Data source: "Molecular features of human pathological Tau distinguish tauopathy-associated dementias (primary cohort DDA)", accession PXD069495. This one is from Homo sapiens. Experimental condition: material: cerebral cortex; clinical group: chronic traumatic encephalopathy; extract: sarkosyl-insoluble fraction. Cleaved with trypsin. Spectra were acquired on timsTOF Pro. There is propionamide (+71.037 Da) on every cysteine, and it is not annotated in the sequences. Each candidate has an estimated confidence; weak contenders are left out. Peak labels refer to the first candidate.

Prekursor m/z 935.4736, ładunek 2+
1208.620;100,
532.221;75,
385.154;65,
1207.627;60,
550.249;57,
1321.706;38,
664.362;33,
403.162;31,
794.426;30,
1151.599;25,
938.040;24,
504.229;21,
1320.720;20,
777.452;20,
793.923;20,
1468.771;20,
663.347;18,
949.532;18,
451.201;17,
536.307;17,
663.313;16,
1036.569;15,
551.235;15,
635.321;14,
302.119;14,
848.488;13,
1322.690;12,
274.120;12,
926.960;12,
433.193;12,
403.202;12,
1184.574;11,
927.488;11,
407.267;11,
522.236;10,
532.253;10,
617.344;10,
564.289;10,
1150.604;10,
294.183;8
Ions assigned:
m/z 274.120: a3
m/z 294.183: y2
m/z 302.119: b3
m/z 385.154: b4-H2O
m/z 403.162: b4
m/z 407.267: y3
m/z 532.221: b5-H2O
m/z 536.307: y4
m/z 635.321: a6
m/z 663.313: b6
m/z 664.362: y5
m/z 777.452: y6
m/z 848.488: y7
m/z 926.960: prec-NH3++
m/z 949.532: y8
m/z 1036.569: y9
m/z 1150.604: y10
m/z 1207.627: y11
m/z 1320.720: y12
Candidates: {"(+27.99)-MAATFIGNSTAIQELFK": "85%"}
Modified residues: formylation on the N-terminus; Molecular formula: C84H132N20O26S; Calculated monoisotopic mass: 1868.9342 Da; Mass error: -0.8 ppm; Species: Homo sapiens; Measured neutral mass: 1868.933 Da